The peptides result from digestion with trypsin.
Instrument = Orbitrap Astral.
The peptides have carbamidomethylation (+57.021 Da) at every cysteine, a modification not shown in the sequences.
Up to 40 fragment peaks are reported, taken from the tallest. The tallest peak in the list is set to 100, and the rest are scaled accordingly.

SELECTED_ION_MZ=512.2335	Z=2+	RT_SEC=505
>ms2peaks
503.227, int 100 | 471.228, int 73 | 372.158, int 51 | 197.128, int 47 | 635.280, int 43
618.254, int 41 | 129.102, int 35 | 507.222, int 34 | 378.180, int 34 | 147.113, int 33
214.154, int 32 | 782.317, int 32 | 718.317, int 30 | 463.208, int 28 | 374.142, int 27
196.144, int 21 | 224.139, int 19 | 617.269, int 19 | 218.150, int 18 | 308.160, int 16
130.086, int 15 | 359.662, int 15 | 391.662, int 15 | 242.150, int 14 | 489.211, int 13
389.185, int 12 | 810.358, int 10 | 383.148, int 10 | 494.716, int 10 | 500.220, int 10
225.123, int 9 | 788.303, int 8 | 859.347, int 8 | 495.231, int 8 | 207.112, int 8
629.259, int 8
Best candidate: QLM(ox)QECAK (firm, 98%)
Modifications: oxidation on M3 | Monoisotopic mass: 1022.4525 Da | Cleavages seen: 6 of 7 | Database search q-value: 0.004 | Neutral mass: 1022.452 Da | Residues whose order the peaks leave open: Q1-L2
What each peak is: 503.227: prec-H2O²⁺; 372.158: b3-NH3; 635.280: y5; 618.254: y5-NH3; 129.102: y1-H2O; 507.222: y4; 378.180: y3; 147.113: y1; 214.154: a2; 782.317: y6; 718.317: y6-CH4SO; 224.139: b2-H2O; 617.269: y5-H2O; 218.150: y2; 130.086: y1-NH3; 359.662: y6-CH4SO²⁺; 391.662: y6²⁺; 242.150: b2; 489.211: y4-H2O; 389.185: b3; 383.148: y6-NH3²⁺; 500.220: b4-NH3; 225.123: b2-NH3; 788.303: b6-H2O; 859.347: b7-H2O; 629.259: b5-NH3